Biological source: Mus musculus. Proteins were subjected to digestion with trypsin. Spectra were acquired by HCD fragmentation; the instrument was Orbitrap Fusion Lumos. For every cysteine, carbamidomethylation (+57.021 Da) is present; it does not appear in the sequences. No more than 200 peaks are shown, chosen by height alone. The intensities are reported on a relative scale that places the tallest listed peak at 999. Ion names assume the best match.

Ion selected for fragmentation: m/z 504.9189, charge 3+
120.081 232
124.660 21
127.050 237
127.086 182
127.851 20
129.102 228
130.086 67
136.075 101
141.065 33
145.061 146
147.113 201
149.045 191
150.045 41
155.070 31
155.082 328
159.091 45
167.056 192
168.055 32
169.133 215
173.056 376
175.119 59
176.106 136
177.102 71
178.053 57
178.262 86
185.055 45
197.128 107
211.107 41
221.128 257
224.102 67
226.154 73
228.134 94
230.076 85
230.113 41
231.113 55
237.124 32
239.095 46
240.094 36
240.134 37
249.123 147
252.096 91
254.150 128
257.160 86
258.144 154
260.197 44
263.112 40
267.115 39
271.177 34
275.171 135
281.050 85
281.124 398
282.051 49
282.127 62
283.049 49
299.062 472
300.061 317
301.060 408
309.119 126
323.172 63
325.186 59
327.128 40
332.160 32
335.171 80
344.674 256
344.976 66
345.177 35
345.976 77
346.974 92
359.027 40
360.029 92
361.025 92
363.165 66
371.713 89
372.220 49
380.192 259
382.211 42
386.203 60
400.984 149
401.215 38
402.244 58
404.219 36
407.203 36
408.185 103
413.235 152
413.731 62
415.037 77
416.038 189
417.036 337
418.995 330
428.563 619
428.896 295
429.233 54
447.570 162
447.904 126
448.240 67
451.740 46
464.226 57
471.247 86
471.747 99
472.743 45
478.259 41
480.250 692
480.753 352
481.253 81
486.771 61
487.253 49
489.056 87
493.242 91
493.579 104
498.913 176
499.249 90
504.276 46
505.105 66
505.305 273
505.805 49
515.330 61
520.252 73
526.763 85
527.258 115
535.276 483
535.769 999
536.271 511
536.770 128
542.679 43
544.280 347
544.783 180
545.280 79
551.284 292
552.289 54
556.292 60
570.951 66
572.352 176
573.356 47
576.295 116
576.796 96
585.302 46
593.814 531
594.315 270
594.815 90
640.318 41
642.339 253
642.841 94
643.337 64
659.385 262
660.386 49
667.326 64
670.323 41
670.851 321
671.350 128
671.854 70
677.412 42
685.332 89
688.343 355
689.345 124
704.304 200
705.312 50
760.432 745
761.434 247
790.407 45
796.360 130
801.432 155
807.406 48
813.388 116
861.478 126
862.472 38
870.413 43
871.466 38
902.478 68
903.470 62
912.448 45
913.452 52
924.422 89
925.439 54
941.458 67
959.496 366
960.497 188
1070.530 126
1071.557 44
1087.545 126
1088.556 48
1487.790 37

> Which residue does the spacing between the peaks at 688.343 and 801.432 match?
Spacing 113.089 -> leucine or isoleucine (L/I), residue mass 113.084.

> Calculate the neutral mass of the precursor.
With 1.00728 as the proton mass, (m/z − 1.00728) × 3 = 1511.735 Da.

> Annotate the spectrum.
* 120.081 = F immonium
* 127.086 = internal-GP-CO
* 129.102 = y1-H2O
* 130.086 = y1-NH3
* 145.061 = a2
* 147.113 = y1
* 155.082 = internal-GP
* 169.133 = internal-PV-CO
* 173.056 = b2
* 197.128 = internal-PV
* 228.134 = internal-VQ
* 230.076 = b3
* 254.150 = internal-GPV
* 257.160 = y2-H2O
* 258.144 = y2-NH3
* 275.171 = y2
* 309.119 = b4-H2O
* 325.186 = internal-PVQ
* 327.128 = b4
* 344.674 = y5²⁺
* 345.177 = y5²⁺+i
* 382.211 = internal-GPVQ
* 386.203 = y3-H2O
* 401.215 = y6²⁺
* 404.219 = y3
* 408.185 = b5-H2O
* 428.563 = y11³⁺
* 428.896 = y11³⁺+i
* 429.233 = y11³⁺+2i
* 447.570 = y12³⁺
* 447.904 = y12³⁺+i
* 448.240 = y12³⁺+2i
* 451.740 = y7²⁺
* 471.247 = y8-H2O²⁺
* 471.747 = y8-H2O²⁺+i
* 480.250 = y8²⁺
* 480.753 = y8²⁺+i
* 481.253 = y8²⁺+2i
* 498.913 = p-H2O³⁺
* 499.249 = p-H2O³⁺+i
* 527.258 = internal-IHFE
* 535.276 = y9-H2O²⁺
* 535.769 = y9-NH3²⁺
* 536.271 = y9-NH3²⁺+i
* 536.770 = y9-NH3²⁺+2i
* 544.280 = y9²⁺
* 544.783 = y9²⁺+i
* 545.280 = y9²⁺+2i
* 551.284 = y4
* 552.289 = y4+i
* 585.302 = y10-NH3²⁺
* 593.814 = y10²⁺
* 594.315 = y10²⁺+i
* 594.815 = y10²⁺+2i
* 642.339 = y11²⁺
* 642.841 = y11²⁺+i
* 643.337 = y11²⁺+2i
* 670.323 = y5-H2O
* 670.851 = y12²⁺
* 671.350 = y12²⁺+i
* 671.854 = y12²⁺+2i
* 688.343 = y5
* 689.345 = y5+i
* 801.432 = y6
* 807.406 = b9-H2O
* 902.478 = y7
* 959.496 = y8
* 960.497 = y8+i
* 1070.530 = y9-NH3
* 1087.545 = y9
* 1088.556 = y9+i

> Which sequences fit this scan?
- GDGPVQGTIHFEQK (99%)